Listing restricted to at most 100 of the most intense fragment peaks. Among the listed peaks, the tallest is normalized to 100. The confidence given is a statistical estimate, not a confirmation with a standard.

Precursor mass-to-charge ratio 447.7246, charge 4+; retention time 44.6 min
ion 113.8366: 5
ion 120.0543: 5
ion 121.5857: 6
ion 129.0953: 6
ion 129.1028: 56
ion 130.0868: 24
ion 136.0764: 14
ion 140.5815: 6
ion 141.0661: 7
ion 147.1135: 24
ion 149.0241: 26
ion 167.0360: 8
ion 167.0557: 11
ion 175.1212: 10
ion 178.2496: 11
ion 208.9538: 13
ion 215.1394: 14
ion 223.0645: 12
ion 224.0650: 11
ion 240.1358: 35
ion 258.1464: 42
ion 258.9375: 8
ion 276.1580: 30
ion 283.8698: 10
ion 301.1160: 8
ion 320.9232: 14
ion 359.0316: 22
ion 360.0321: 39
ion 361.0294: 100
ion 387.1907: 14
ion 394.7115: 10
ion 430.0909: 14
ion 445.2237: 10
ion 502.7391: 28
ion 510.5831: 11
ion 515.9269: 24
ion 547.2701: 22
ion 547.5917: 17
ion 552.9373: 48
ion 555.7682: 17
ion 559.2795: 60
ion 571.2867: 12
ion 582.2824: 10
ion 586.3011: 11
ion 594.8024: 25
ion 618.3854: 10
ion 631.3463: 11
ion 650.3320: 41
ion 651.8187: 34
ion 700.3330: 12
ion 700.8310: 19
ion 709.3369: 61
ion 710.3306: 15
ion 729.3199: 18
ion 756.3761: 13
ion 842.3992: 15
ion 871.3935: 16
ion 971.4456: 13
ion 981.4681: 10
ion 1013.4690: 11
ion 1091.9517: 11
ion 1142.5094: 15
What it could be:
1. IEKDNALDRADAAEEK, probability 0.99
Modified residues: none
Calculated mass: 1786.8697 Da
Mass error: -0.2 ppm
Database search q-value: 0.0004
Protein: Tropomyosin isoforms a/b/d/f (lev-11, Q22866)
Measured neutral mass: 1786.869 Da
Matched peaks:
| m/z | ion |
|---|---|
| 129.10 | y1-H2O |
| 130.09 | y1-NH3 |
| 147.11 | y1 |
| 215.14 | a2 |
| 258.15 | y2-H2O |
| 276.16 | y2 |
| 301.12 | internal DNA |
| 387.19 | y3-H2O |
| 445.22 | y8++ |
| 502.74 | y9++ |
| 515.93 | y14+++ |
| 547.27 | y5 |
| 559.28 | y10++ |
| 582.28 | b5-H2O |
| 594.80 | y11++ |
| 651.82 | y12++ |
| 700.33 | y13-H2O++ |
| 700.83 | y13-NH3++ |
| 709.34 | y13++ |

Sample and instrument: The sample was prepared from Caenorhabditis elegans. Sample details: material: whole body; genotype: wild type; treatment: Pseudomonas lurida MYb11; time: 12 h post L4 (young adult); medium: peptone-free medium plates. Protein cleavage by trypsin. Fragmentation was carried out by HCD, with Orbitrap Fusion Lumos as the instrument.